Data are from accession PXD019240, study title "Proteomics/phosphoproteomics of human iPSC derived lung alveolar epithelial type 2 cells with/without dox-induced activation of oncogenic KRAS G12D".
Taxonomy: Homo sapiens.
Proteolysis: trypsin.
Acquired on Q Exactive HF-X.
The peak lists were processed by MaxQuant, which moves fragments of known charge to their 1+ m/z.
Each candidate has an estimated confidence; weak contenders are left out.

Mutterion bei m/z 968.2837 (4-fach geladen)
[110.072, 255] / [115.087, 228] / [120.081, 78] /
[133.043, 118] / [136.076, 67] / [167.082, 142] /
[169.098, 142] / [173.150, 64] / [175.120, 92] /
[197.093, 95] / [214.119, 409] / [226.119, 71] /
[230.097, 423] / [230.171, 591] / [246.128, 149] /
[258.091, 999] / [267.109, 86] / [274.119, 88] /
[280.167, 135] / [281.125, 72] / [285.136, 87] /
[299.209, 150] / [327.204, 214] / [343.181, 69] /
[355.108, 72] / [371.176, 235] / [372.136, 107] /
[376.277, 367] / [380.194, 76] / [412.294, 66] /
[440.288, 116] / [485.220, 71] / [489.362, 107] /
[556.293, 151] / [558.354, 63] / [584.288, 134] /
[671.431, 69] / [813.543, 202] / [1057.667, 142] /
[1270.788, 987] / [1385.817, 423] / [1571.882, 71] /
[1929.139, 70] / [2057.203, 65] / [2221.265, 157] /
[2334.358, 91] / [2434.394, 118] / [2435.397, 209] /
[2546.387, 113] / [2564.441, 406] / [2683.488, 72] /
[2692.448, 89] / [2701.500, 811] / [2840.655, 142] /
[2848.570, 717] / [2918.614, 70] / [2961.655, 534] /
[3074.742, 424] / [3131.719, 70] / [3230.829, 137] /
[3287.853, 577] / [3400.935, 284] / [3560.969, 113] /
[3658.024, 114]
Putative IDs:
1. VNPC[Carbamidomethyl]IGGVILFHETLYQK[TMT6plex]ADDGRPFPQVIK[TMT6plex]: good
Calculated mass: 3869.1068 Da
Precursor mass error: -0.3 ppm
Explained intensity: 39%
Protein match: Fructose-bisphosphate aldolase A (ALDOA, P04075)
Protein's organism: Homo sapiens
Observed mass: 3869.106 Da
Order taken from the database: V1-N2, P3-I5, G6-E13, T14-Y16, A19-D20, G22-R23, P24-F25, P26-V28
Assigned peaks:
y1	376.277
y2	489.362
y5	813.543
y7	1057.667
y9	1270.788
y10	1385.817
y12	1571.882
y13	1929.139
y14	2057.203
y17	2434.394
b2	214.119
b5	584.288
y19-NH3	2683.488
b2-NH3	197.093
a5	556.293
IGGV internal	327.204
PC[Carbamidomethyl]I internal	371.176
NPC[Carbamidomethyl] internal	372.136
NPC[Carbamidomethyl]I internal	485.220
imm(H)	110.072
imm(F)	120.081
imm(C(cam))	133.043
imm(Y)	136.076
cleaved tag	230.171
y17 isotope	2435.397